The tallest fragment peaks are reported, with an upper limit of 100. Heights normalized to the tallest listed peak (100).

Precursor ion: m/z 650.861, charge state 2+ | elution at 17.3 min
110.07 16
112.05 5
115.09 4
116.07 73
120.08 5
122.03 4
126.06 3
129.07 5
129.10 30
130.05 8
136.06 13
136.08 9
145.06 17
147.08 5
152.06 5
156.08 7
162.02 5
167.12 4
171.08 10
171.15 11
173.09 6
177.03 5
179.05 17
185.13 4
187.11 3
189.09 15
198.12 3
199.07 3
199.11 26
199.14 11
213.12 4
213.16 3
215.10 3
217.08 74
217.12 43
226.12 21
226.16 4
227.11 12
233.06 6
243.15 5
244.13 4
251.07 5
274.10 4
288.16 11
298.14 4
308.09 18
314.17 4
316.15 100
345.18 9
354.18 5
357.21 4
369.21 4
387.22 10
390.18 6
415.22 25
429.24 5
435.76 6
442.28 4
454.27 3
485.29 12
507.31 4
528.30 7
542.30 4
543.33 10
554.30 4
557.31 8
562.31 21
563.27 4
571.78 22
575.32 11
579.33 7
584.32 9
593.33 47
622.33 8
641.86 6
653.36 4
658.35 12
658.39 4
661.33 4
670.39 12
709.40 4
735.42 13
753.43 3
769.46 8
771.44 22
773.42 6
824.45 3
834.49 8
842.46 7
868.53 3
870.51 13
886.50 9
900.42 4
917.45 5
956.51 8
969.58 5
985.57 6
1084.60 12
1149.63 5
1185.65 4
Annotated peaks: 316.15 (b3); 217.08 (b2); 116.07 (y1); 593.33 (b11++); 217.12 (y2); 199.11 (y2-H2O); 415.22 (b4); 189.09 (a2); 1084.60 (b10); 171.15 (int VV-CO); 288.16 (a3); 199.14 (int VV); 387.22 (a4); 886.50 (y8); 584.32 (b11-H2O++); 956.51 (b9); 842.46 (b8); 528.30 (b5); 773.42 (y7); 985.57 (y9); 641.86 (p-H2O++); 243.15 (int NK); 1185.65 (b11); 244.13 (int DK); 658.39 (y6); 298.14 (b3-H2O); 357.21 (int LDK); 442.28 (int KANK); 314.17 (int DVV); 215.10 (int DV); 199.07 (b2-H2O); 213.16 (int VL); 187.11 (int DV-CO); 824.45 (b8-H2O)
Suggested sequence: TDVVLDKANKTP (0.99)
PTMs: none
Formula: C56H97N15O20
Calculated monoisotopic mass: 1299.7034 Da
Backbone bonds with an ion: 9 of 11
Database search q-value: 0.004
Source protein: Eukaryotic translation initiation factor 4 gamma 1 (Eif4g1, Q6NZJ6)
Location: 641-652
Taxon: Mus musculus
Measured neutral mass: 1299.707 Da

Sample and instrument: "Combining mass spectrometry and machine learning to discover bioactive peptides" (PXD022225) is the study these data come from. Organism of origin: Mus musculus. Heat-stabilized tissue extracted with 0.5% acetic acid or 6 M urea, 10 kDa MWCO filtration, C8 StageTips, no reduction/alkylation; nano-LC C18 160 min gradient on Q Exactive/QE HF, top6 HCD DDA. Keep in mind that nobody digested this sample with a protease before measuring it. Method used for fragmentation: HCD.